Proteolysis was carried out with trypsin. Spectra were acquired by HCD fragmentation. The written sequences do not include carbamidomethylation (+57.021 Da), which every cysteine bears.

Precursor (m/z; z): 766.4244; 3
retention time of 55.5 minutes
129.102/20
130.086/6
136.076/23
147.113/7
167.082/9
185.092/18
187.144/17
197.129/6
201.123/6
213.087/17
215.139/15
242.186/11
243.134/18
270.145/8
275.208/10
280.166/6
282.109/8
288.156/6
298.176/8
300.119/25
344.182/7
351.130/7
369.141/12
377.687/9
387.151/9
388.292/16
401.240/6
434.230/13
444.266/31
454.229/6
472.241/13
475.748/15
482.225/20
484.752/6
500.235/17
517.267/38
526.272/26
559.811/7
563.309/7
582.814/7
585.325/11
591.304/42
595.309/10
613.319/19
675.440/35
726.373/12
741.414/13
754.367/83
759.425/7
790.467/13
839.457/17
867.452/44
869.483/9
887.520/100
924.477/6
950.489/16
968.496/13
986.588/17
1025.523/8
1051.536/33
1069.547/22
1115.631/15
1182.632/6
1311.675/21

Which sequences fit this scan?
RTWFYITTIEVPDSSILKK (secure)

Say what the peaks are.
y1-H2O (129.102), y1-NH3 (130.086), imm Y (136.076), y1 (147.113), internal PD-CO (185.092), internal IT-CO (187.144), internal VP (197.129), internal SI (201.123), internal PD (213.087), internal IT (215.139), internal LK (242.186), internal IE (243.134), internal SSI-H2O (270.145), y2 (275.208), internal PDS-H2O (282.109), internal SSI (288.156), internal PDS (300.119), internal TIE (344.182), b5(2+) (377.687), internal PDSS (387.151), y3 (388.292), internal SSIL (401.240), b6(2+) (434.230), y8(2+) (444.266), b7-H2O(2+) (475.748), b7(2+) (484.752), internal PDSSI (500.235), b8-H2O(2+) (526.272), a4 (563.309), b9-H2O(2+) (582.814), b4 (591.304), internal PDSSIL (613.319), y6 (675.440), a5 (726.373), b5 (754.367), y7 (790.467), a6 (839.457), b6 (867.452), y8 (887.520), b7-H2O (950.489), b7 (968.496), y9 (986.588), b8-H2O (1051.536), b8 (1069.547), y10 (1115.631), b9 (1182.632), b10 (1311.675)

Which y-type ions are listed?
y1, y2, y3, y6, y7, y8, y9 and y10.

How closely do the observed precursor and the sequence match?
Error +2.0 ppm vs. calculated m/z 766.4228.

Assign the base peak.
m/z 887.520 is y8: the last 8 residues (PDSSILKK), charge 1+.